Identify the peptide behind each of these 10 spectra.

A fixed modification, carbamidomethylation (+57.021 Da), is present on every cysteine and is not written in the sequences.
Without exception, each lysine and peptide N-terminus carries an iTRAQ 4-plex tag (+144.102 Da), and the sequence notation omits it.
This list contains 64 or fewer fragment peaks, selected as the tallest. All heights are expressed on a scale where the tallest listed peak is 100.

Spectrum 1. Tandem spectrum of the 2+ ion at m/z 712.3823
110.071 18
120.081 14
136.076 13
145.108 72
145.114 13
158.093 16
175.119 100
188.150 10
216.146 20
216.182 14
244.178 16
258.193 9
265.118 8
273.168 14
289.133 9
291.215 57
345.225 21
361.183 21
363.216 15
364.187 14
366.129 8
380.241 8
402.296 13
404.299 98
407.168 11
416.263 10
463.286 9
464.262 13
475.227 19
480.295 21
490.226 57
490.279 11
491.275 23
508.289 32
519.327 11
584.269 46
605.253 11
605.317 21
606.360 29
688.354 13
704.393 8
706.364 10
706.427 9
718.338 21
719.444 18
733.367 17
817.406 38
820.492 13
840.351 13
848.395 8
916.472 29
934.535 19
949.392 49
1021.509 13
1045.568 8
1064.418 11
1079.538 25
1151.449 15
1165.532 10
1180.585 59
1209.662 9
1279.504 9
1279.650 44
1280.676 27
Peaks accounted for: 175.119 y1 | 361.183 y3 | 490.226 y4 | 605.253 y5 | 718.338 y6 | 817.406 y7 | 916.472 y8 | 1079.538 y9 | 1180.585 y10 | 244.178 b1 | 345.225 b2 | 508.289 b3 | 706.427 b5 | 934.535 b7 | 158.093 y1-NH3 | 490.279 b3-H2O | 1045.568 b8-H2O | 216.182 a1 | 480.295 a3 | 364.187 TYV internal | 136.076 Y immonium | 145.108 tag ion
Top candidate: VTYVVLDEADR
Chance of being right: 99%
Cleavages seen: 9 of 10; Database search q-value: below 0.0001

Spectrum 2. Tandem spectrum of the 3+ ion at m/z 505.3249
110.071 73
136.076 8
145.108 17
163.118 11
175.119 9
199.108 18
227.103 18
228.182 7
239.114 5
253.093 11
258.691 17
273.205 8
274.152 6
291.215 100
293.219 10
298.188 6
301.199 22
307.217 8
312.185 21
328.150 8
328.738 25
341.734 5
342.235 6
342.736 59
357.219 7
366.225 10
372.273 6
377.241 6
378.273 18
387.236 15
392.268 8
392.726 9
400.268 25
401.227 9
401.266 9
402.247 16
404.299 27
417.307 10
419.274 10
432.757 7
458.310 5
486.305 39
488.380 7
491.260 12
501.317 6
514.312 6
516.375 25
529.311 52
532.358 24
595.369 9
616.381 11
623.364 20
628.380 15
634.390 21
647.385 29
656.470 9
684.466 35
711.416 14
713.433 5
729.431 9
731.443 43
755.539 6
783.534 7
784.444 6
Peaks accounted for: 291.215 y1 | 404.299 y2 | 634.390 y4 | 731.443 y5 | 366.225 y5++ | 417.307 b1 | 516.375 b2 | 258.691 b2++ | 307.217 b3++ | 684.466 b4 | 342.736 b4++ | 783.534 b5 | 392.268 b5++ | 273.205 y1-H2O | 616.381 y4-H2O | 713.433 y5-H2O | 357.219 y5-H2O++ | 488.380 a2 | 656.470 a4 | 755.539 a5 | 328.150 PET internal | 145.108 tag ion
Top candidate: KVPAVPETLK
Chance of being right: 99%
Cleavages seen: 8 of 9; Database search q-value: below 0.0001

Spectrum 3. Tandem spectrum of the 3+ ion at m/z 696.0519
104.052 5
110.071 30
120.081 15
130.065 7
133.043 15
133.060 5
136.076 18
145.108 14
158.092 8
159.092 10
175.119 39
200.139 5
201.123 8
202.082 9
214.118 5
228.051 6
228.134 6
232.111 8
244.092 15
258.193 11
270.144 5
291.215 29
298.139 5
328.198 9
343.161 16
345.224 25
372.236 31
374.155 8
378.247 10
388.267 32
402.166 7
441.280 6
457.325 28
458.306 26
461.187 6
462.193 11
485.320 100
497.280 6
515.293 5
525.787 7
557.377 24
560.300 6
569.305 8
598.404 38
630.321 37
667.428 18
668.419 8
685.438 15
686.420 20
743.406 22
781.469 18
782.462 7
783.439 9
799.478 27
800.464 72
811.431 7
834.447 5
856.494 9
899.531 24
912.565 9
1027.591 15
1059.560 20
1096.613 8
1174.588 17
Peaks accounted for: 175.119 y1 | 345.224 y3 | 458.306 y4 | 557.377 y5 | 686.420 y6 | 800.464 y7 | 899.531 y8 | 1059.560 y9 | 1174.588 y10 | 258.193 b1 | 372.236 b2 | 485.320 b3 | 598.404 b4 | 685.438 b5 | 799.478 b6 | 912.565 b7 | 1027.591 b8 | 158.092 y1-NH3 | 328.198 y3-NH3 | 441.280 y4-NH3 | 783.439 y7-NH3 | 667.428 b5-H2O | 781.469 b6-H2O | 457.325 a3 | 200.139 NI-CO internal | 201.123 IS internal | 202.082 SN internal | 214.118 VN internal | 228.134 NI internal | 244.092 NE internal | 343.161 NLD internal | 133.043 C(cam) immonium | 145.108 tag ion
Top candidate: LNIISNLDCVNEVIGIR
Chance of being right: 99%
Cleavages seen: 15 of 16; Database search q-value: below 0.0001

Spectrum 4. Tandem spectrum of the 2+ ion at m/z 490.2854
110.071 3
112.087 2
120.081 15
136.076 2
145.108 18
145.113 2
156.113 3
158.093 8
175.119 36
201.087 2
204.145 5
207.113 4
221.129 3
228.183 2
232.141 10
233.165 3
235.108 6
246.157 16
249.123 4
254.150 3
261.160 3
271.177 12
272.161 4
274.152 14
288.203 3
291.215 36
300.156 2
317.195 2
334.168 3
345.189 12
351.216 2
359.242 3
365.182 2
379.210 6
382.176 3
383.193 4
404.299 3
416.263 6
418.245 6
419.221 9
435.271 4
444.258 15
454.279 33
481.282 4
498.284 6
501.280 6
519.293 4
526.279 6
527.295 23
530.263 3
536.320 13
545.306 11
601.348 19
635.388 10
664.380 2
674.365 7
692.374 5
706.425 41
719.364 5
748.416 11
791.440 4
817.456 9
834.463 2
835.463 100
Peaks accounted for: 175.119 y1 | 288.203 y2 | 435.271 y3 | 536.320 y4 | 635.388 y5 | 706.425 y6 | 274.152 b1 | 345.189 b2 | 444.258 b3 | 545.306 b4 | 692.374 b5 | 158.093 y1-NH3 | 271.177 y2-NH3 | 418.245 y3-NH3 | 519.293 y4-NH3 | 527.295 b4-H2O | 674.365 b5-H2O | 246.157 a1 | 317.195 a2 | 416.263 a3 | 664.380 a5 | 481.282 prec-H2O++ | 221.129 TF-CO internal | 233.165 FL-CO internal | 249.123 TF internal | 254.150 AVT-H2O internal | 261.160 FL internal | 272.161 AVT internal | 112.087 R-NH3 immonium | 120.081 F immonium | 145.108 tag ion
Top candidate: EAVTFLR
Chance of being right: 99%
Cleavages seen: 6 of 6; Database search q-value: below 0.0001

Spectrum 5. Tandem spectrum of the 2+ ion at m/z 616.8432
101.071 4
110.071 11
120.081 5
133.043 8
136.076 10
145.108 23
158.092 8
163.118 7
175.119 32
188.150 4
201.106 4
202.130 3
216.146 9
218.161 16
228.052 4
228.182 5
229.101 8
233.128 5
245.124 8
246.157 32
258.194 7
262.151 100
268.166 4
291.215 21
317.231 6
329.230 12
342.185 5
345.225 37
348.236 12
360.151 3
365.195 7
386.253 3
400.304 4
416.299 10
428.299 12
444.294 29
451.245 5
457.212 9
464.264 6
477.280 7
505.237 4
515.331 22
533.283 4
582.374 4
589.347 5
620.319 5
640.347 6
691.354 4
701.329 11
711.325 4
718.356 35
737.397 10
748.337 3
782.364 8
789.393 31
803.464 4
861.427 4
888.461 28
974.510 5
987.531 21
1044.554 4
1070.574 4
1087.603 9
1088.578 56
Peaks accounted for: 175.119 y1 | 262.151 y2 | 718.356 y6 | 789.393 y7 | 888.461 y8 | 987.531 y9 | 246.157 b1 | 345.225 b2 | 444.294 b3 | 515.331 b4 | 158.092 y1-NH3 | 245.124 y2-NH3 | 360.151 y3-NH3 | 701.329 y6-NH3 | 218.161 a1 | 317.231 a2 | 416.299 a3 | 201.106 PM-CO internal | 229.101 PM internal | 268.166 VAP internal | 342.185 PML internal | 457.212 PMLD internal | 145.108 tag ion
Top candidate: TVVAPMLDSR
Chance of being right: 99%
Cleavages seen: 6 of 9; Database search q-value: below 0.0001

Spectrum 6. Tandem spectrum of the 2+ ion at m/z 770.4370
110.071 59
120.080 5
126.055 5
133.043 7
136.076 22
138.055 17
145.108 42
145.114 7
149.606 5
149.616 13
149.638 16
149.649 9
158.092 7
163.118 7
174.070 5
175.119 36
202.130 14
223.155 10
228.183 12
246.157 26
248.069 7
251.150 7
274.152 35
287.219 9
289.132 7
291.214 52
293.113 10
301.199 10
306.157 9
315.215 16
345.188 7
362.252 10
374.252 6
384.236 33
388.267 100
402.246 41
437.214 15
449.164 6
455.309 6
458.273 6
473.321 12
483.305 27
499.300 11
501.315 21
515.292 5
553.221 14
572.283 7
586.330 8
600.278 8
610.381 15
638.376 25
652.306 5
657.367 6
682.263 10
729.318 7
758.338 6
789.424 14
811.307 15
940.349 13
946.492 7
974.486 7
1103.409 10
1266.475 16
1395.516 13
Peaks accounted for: 291.214 y1 | 388.267 y2 | 789.424 y6 | 202.130 b1 | 315.215 b2 | 402.246 b3 | 501.315 b4 | 638.376 b5 | 499.300 y3-H2O | 384.236 b3-H2O | 483.305 b4-H2O | 287.219 a2 | 374.252 a3 | 473.321 a4 | 610.381 a5 | 223.155 HI-CO internal | 251.150 HI internal | 110.071 H immonium | 145.108 tag ion
Top candidate: GISVHISNAEPK
Chance of being right: 99%
Cleavages seen: 8 of 11; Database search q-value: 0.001

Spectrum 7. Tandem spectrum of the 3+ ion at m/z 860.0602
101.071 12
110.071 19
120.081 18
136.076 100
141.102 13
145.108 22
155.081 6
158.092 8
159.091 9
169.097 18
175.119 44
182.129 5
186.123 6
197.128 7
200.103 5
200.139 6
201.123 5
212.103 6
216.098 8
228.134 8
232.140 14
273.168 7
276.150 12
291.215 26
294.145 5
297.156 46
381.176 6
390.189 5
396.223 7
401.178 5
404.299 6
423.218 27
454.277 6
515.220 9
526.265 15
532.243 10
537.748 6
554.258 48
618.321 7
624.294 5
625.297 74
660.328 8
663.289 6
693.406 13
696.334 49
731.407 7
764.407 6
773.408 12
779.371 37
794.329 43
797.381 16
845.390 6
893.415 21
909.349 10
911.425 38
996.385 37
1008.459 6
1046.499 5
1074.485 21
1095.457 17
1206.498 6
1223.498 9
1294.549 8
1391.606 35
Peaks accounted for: 175.119 y1 | 532.243 y4 | 663.289 y5 | 794.329 y6 | 909.349 y7 | 996.385 y8 | 1095.457 y9 | 1294.549 y11 | 1391.606 y12 | 276.150 b1 | 423.218 b2 | 554.258 b3 | 625.297 b4 | 696.334 b5 | 797.381 b6 | 911.425 b7 | 1074.485 b8 | 158.092 y1-NH3 | 401.178 y3-NH3 | 515.220 y4-NH3 | 1206.498 y10-NH3 | 779.371 b6-H2O | 893.415 b7-H2O | 526.265 a3 | 1046.499 a8 | 141.102 PA-CO internal | 169.097 PA internal | 200.103 AQ internal | 200.139 QV-CO internal | 216.098 TN internal | 228.134 QV internal | 297.156 PAQ internal | 396.223 PAQV internal | 101.071 Q immonium | 120.081 F immonium | 136.076 Y immonium | 145.108 tag ion
Top candidate: MFMAATNYLPAQVSDMMNQDR
Chance of being right: 99%
Cleavages seen: 17 of 20; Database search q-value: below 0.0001

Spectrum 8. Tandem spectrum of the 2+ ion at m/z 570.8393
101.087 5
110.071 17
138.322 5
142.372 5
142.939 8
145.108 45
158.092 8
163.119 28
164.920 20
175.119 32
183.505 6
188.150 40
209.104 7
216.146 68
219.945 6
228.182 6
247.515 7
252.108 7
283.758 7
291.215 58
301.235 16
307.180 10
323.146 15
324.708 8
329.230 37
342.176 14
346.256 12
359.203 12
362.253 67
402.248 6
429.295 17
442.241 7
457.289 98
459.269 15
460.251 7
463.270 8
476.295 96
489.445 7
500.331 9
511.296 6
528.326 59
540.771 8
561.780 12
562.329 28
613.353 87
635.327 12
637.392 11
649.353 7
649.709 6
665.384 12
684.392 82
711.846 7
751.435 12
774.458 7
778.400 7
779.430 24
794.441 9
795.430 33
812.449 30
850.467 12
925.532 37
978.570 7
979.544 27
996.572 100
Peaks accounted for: 291.215 y1 | 362.253 y2 | 476.295 y3 | 613.353 y4 | 307.180 y4++ | 684.392 y5 | 812.449 y6 | 925.532 y7 | 463.270 y7++ | 216.146 b1 | 329.230 b2 | 457.289 b3 | 528.326 b4 | 665.384 b5 | 779.430 b6 | 850.467 b7 | 459.269 y3-NH3 | 795.430 y6-NH3 | 511.296 b4-NH3 | 188.150 a1 | 301.235 a2 | 429.295 a3 | 500.331 a4 | 637.392 a5 | 751.435 a6 | 562.329 prec-NH3++ | 209.104 AH internal | 252.108 HN internal | 323.146 AHN internal | 110.071 H immonium | 145.108 tag ion
Top candidate: ALQAHNAK
Chance of being right: 99%
Cleavages seen: 7 of 7; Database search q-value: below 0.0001

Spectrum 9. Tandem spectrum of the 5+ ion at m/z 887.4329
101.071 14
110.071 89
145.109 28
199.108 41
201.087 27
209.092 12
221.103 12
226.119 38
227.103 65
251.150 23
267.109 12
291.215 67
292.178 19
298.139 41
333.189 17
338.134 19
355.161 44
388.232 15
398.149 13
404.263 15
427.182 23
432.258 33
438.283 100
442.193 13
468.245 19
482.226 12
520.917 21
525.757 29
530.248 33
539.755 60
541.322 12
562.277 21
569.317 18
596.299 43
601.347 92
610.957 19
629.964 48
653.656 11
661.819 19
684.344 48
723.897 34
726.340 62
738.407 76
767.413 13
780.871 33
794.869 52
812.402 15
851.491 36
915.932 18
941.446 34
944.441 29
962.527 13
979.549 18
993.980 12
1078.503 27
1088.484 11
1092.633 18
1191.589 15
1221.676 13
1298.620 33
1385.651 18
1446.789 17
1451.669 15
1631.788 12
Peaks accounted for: 291.215 y1 | 438.283 y2 | 601.347 y3 | 738.407 y4 | 851.491 y5 | 979.549 y6 | 1092.633 y7 | 1221.676 y8 | 1446.789 y10 | 723.897 y10++ | 767.413 y11++ | 333.189 b2 | 432.258 b3 | 569.317 b4 | 684.344 b5 | 812.402 b6 | 941.446 b7 | 1078.503 b8 | 539.755 b8++ | 1191.589 b9 | 596.299 b9++ | 661.819 b10++ | 1451.669 b11 | 726.340 b11++ | 794.869 b12++ | 530.248 b12+++ | 915.932 b14++ | 610.957 b14+++ | 944.441 b15++ | 629.964 b15+++ | 993.980 b16++ | 962.527 y6-NH3 | 404.263 a3 | 541.322 a4 | 199.108 PE-CO internal | 201.087 EA internal | 209.092 PE-H2O internal | 226.119 QP internal | 227.103 PE internal | 251.150 HI internal | 267.109 EH internal | 298.139 PEA internal | 355.161 QPE internal | 398.149 MEH internal | 427.182 PEAE internal | 442.193 SPQE internal | 468.245 PQEL internal | 101.071 Q immonium | 110.071 H immonium | 145.109 tag ion
Top candidate: STVHDQEHIMEHLEGVIDQPEAEMSPQELQLHYFK
Chance of being right: 99%
Cleavages seen: 24 of 34; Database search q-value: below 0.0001

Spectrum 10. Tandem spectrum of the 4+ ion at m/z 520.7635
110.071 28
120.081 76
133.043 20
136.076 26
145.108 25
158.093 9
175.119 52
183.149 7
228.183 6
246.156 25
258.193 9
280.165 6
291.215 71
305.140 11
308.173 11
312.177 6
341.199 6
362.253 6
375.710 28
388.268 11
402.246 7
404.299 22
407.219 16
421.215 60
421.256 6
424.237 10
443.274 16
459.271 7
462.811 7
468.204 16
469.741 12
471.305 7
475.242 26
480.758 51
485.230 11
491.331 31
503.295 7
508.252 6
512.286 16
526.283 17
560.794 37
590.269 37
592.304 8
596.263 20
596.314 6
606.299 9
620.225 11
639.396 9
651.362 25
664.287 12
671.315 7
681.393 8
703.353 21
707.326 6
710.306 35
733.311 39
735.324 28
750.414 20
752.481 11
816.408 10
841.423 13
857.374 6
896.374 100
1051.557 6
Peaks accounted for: 291.215 y1 | 404.299 y2 | 491.331 y3 | 651.362 y4 | 681.393 b5 | 341.199 b5++ | 841.423 b6 | 421.215 b6++ | 469.741 b7++ | 1051.557 b8 | 526.283 b8++ | 606.299 b9++ | 110.071 H immonium | 120.081 F immonium | 133.043 C(cam) immonium | 145.108 tag ion
Top candidate: RHTAACPLCAFCSLK
Chance of being right: 90%
Cleavages seen: 9 of 14; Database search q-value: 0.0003

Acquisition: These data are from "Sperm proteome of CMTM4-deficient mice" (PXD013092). The specimen is from Mus musculus. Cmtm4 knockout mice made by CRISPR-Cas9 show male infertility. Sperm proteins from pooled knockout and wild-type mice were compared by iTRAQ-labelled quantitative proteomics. Pooled sperm proteins reduced with DTT, alkylated with iodoacetamide, trypsin digested overnight, iTRAQ labelled; analysed on a Q Exactive. Conditions of this sample: material: sperm; itraq mix: Cmtm4 knockout and wild type. Protease used: trypsin. Run on Q Exactive.